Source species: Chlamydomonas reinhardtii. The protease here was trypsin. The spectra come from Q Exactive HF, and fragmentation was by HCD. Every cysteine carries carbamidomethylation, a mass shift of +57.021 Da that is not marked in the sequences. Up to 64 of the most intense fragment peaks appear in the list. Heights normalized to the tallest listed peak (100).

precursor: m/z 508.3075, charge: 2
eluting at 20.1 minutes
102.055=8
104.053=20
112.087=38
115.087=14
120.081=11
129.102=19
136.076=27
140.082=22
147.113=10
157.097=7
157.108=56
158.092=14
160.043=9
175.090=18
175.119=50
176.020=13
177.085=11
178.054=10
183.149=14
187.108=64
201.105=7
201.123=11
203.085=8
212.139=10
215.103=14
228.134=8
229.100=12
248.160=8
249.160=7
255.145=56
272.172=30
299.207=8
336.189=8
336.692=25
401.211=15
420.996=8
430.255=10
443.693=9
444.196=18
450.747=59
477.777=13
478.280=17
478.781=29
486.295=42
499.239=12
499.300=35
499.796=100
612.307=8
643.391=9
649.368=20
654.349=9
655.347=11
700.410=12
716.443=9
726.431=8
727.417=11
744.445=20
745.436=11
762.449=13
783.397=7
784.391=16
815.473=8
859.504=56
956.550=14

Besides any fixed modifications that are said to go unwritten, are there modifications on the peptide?
No, there is none to report.

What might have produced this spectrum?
{"RPLYLTPR": "firm"}

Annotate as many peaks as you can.
112.087: immonium R-17, 136.076: immonium Y, 157.108: y1-18, 158.092: y1-17, 175.119: y1, 255.145: y2-17, 272.172: y2, 430.255: y7^2+, 499.300: precursor-18^2+, 499.796: precursor-17^2+, 643.391: b5, 649.368: y5, 716.443: a6, 726.431: b6-18, 727.417: b6-17, 744.445: b6, 762.449: y6, 859.504: y7

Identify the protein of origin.
Dynein regulatory complex subunit 7 (DRC7, A8JAM0), residues 651 to 658; it is shared, with other genes numbering 1.

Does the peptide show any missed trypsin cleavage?
No site was missed.

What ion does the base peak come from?
The annotation at m/z 499.796 is precursor-17^2+, which stands for the whole peptide after loss of ammonia.

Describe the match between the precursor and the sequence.
Calculation gives m/z 508.3060, hence an error of +2.9 ppm.